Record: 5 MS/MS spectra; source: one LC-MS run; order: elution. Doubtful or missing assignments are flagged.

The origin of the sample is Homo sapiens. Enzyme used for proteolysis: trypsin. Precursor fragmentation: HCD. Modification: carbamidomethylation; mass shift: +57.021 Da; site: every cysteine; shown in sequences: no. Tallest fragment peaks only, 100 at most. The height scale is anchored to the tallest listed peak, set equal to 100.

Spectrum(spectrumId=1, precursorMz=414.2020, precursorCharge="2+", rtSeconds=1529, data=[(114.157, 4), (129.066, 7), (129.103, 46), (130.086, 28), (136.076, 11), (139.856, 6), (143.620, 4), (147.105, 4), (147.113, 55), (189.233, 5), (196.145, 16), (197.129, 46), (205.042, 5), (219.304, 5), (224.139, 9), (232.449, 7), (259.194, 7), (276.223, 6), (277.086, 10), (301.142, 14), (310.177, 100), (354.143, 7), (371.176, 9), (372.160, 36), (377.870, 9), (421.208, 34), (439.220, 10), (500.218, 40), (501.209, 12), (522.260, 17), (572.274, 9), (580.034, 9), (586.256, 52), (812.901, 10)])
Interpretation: QIM[+15.9949]EYK (0.99)
Theoretical neutral mass: 826.3895 Da
Peak identities: 129.103 y1-18 | 130.086 y1-17 | 136.076 immonium Y | 147.113 y1 | 224.139 b2-18 | 277.086 int M[+15.9949]E | 310.177 y2 | 371.176 b3-18 | 372.160 b3-17 | 421.208 y3-18 | 439.220 y3 | 500.218 b4-18 | 501.209 b4-17 | 586.256 y4

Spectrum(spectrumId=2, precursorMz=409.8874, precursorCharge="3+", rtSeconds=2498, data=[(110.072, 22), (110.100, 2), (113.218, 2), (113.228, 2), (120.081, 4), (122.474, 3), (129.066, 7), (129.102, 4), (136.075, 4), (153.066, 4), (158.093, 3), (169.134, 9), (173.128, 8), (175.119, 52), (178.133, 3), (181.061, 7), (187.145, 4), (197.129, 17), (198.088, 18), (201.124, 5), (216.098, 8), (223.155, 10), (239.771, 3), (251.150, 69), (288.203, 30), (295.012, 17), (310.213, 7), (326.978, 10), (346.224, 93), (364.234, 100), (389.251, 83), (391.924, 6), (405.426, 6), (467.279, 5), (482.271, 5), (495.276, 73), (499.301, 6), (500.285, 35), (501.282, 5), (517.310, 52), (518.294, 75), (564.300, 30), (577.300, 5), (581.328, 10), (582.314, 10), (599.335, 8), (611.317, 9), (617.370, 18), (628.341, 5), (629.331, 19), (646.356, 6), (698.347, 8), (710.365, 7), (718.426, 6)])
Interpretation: HLLMSQQ[+0.9840]TLR (0.85); HLLMSQ[+0.9840]QTLR (0.10)
Positional isomers that this scan does not fully resolve.
Theoretical neutral mass: 1226.6441 Da
Peak identities, taking the likeliest candidate: 110.072 immonium H | 158.093 y1-17 | 175.119 y1 | 198.088 int SQ-18 | 216.098 int SQ | 223.155 a2 | 251.150 b2 | 288.203 y2 | 346.224 b3-18 | 364.234 b3 | 389.251 y3 | 467.279 a4 | 495.276 b4 | 500.285 y4-18 | 518.294 y4 | 564.300 b5-18 | 628.341 y5-18 | 629.331 y5-17 | 646.356 y5 | 710.365 b6

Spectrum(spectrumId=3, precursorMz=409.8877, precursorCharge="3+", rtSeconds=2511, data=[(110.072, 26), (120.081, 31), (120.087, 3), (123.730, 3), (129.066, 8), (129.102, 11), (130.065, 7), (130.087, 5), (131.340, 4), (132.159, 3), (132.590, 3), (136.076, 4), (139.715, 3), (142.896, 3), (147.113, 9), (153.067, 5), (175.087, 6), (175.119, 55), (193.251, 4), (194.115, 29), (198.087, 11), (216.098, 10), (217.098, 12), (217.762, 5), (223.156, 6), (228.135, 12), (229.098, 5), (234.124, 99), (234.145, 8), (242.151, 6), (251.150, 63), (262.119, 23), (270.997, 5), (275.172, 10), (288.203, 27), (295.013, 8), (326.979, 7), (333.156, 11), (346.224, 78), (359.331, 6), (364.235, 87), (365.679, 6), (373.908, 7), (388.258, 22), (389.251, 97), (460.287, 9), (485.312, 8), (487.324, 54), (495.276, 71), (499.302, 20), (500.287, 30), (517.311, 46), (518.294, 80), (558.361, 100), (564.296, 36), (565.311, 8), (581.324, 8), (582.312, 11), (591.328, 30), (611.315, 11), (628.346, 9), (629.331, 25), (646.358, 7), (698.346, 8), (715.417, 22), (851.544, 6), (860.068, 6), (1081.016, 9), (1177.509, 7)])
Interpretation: HLLMSQ[+0.9840]QTLR (0.60); HLLMSQQ[+0.9840]TLR (0.35)
Positional isomers that this scan does not fully resolve.
Peak identities, taking the likeliest candidate: 110.072 immonium H | 175.119 y1 | 223.156 a2 | 251.150 b2 | 288.203 y2 | 346.224 b3-18 | 364.235 b3 | 389.251 y3 | 495.276 b4 | 499.302 y4-18 | 500.287 y4-17 | 517.311 y4 | 564.296 b5-18 | 582.312 b5 | 628.346 y5-18 | 629.331 y5-17 | 646.358 y5

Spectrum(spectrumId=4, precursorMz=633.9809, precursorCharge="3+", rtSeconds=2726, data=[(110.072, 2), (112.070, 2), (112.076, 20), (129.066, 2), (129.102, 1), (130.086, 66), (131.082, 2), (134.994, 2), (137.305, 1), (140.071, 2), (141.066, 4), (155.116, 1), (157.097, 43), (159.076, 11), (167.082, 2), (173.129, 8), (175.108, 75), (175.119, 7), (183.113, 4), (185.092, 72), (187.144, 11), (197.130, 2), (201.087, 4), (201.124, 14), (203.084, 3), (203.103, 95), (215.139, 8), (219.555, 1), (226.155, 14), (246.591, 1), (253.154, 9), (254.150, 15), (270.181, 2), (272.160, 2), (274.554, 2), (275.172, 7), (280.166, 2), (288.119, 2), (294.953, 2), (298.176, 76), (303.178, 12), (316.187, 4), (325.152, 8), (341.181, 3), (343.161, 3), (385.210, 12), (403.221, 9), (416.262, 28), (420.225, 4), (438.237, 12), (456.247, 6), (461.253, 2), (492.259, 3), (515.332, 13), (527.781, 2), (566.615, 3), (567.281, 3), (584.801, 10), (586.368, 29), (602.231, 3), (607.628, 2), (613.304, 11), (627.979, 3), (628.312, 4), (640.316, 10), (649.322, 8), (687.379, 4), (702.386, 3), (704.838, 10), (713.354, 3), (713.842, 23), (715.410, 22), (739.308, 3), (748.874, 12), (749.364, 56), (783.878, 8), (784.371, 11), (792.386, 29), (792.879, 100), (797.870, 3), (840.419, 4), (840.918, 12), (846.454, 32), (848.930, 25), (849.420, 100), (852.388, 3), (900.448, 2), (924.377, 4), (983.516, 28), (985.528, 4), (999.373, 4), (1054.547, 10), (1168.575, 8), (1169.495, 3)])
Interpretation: TTLSAEQ[+0.9840]NAHMEAVLQR (0.90); TTLSAEQN[+0.9840]AHMEAVLQR (0.05)
Positional isomers that this scan does not fully resolve.
Theoretical neutral mass: 1898.9156 Da
Peak identities, taking the likeliest candidate: 110.072 immonium H | 131.082 int SA-28 | 141.066 int SA-18 | 159.076 int SA | 173.129 int LS-28 | 175.108 a2 | 175.119 y1 | 183.113 int LS-18 | 185.092 b2-18 | 187.144 int TL-28 | 197.130 int TL-18 | 201.087 int AE | 201.124 int LS | 203.103 b2 | 215.139 int TL | 254.150 int LSA-18 | 272.160 int LSA | 288.119 int SAE | 298.176 b3-18 | 303.178 y2 | 316.187 b3 | 385.210 b4-18 | 403.221 b4 | 416.262 y3 | 456.247 b5-18 | 492.259 y8^2+ | 515.332 y4 | 527.781 y9^2+ | 566.615 y15^3+ | 584.801 y10^2+ | 586.368 y5 | 627.979 precursor-18^3+ | 628.312 precursor-17^3+ | 640.316 y11-18^2+ | 649.322 y11^2+ | 704.838 y12-18^2+ | 713.842 y12^2+ | 715.410 y6 | 749.364 y13^2+ | 783.878 y14-18^2+ | 784.371 y14-17^2+ | 792.879 y14^2+ | 840.419 y15-18^2+ | 846.454 y7 | 849.420 y15^2+ | 983.516 y8 | 1054.547 y9

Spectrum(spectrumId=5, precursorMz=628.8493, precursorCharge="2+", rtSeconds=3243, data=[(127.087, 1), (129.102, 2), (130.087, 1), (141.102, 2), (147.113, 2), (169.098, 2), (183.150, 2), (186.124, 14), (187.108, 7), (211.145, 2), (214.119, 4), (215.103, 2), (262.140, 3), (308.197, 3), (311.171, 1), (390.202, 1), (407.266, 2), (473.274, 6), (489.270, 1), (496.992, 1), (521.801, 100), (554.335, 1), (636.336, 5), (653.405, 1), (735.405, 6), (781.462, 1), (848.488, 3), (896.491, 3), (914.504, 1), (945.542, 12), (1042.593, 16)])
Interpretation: N[+0.9840]VPPIVFVQDK (0.95)
Theoretical neutral mass: 1255.6812 Da
Peak identities: 129.102 y1-18 | 130.087 y1-17 | 147.113 y1 | 183.150 int PI-28 | 187.108 a2 | 211.145 int PI | 215.103 b2 | 262.140 y2 | 308.197 int PPI | 390.202 y3 | 407.266 int VPPI | 473.274 y8^2+ | 489.270 y4 | 521.801 y9^2+ | 554.335 int PPIVF | 636.336 y5 | 653.405 int PPIVFV | 735.405 y6 | 848.488 y7 | 945.542 y8 | 1042.593 y9